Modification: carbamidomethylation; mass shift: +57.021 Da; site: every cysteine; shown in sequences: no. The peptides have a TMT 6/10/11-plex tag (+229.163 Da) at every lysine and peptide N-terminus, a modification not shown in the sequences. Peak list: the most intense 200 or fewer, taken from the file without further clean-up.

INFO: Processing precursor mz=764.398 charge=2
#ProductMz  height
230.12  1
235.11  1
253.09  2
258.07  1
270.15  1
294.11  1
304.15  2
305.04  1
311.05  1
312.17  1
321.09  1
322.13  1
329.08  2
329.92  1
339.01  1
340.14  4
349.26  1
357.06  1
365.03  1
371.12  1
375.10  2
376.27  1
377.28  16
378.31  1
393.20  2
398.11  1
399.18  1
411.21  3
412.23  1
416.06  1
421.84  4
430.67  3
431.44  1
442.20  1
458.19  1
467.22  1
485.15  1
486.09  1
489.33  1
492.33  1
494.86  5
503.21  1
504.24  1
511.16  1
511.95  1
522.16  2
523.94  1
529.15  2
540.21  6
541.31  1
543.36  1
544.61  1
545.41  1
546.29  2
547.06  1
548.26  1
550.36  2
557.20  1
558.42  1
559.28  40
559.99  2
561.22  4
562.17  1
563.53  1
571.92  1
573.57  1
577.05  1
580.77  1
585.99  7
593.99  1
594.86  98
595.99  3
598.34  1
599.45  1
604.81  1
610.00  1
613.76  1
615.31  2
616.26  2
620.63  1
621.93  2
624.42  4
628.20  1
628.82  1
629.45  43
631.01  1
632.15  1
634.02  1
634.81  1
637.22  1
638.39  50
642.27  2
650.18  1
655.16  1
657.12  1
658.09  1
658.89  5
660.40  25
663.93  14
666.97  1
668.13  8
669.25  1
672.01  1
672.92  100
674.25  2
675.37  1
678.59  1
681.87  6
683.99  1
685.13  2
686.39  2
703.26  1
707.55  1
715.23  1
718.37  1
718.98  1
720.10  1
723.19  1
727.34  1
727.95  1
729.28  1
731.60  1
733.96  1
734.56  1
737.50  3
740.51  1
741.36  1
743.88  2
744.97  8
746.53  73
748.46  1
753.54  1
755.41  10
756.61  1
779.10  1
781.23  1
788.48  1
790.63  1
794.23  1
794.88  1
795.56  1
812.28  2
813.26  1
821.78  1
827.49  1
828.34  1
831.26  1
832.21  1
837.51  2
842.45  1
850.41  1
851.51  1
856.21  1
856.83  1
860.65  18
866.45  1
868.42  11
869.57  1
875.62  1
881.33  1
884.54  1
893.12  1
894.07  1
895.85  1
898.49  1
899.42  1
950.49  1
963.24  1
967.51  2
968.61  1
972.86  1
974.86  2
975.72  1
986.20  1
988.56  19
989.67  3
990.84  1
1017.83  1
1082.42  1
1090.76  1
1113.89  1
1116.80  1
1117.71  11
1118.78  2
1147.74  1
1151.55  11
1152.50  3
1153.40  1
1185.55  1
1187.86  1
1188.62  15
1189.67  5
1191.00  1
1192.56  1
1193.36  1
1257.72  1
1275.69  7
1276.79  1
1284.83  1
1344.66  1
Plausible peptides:
1. FPSVSLQEASSF, very strong, 99%
PTMs: only the fixed ones | Share of listed intensity explained: 24% | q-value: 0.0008 | Protein match: Proline-rich protein 4 (PRR4, Q16378) | Residues: 107-118 | Residues the ladder does not order: P2-S3, S5-L6, S11-F12
Fragment annotation: 253.09 [y2] | 340.14 [y3] | 377.28 [b1] | 378.31 [b1 13C] | 411.21 [y4] | 412.23 [y4 13C] | 540.21 [y5] | 541.31 [y5 13C] | 561.22 [b3] | 562.17 [b3 13C] | 660.40 [b4] | 668.13 [y6] | 669.25 [y6 13C] | 755.41 [precursor-H2O^2] | 860.65 [b6] | 868.42 [y8] | 869.57 [y8 13C] | 988.56 [b7] | 989.67 [b7 13C] | 1117.71 [b8] | 1118.78 [b8 13C] | 1151.55 [y11] | 1152.50 [y11 13C] | 1188.62 [b9] | 1189.67 [b9 13C] | 1275.69 [b10] | 1276.79 [b10 13C]

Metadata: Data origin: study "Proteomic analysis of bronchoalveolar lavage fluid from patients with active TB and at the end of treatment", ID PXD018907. Origin (species): Homo sapiens. Conditions of this sample: material: bronchoalveolar lavage fluid supernatant; mixed groups: active TB pretreatment and end of treatment in one TMT set; extract: albumin and IgG depleted, C18 StageTip fractionated peptides; fraction: fraction 6. Enzyme used for proteolysis: trypsin. Mass spectrometer Orbitrap Fusion Lumos, fragmentation CID. Low-resolution MS/MS; allow 0.5 m/z on fragment masses.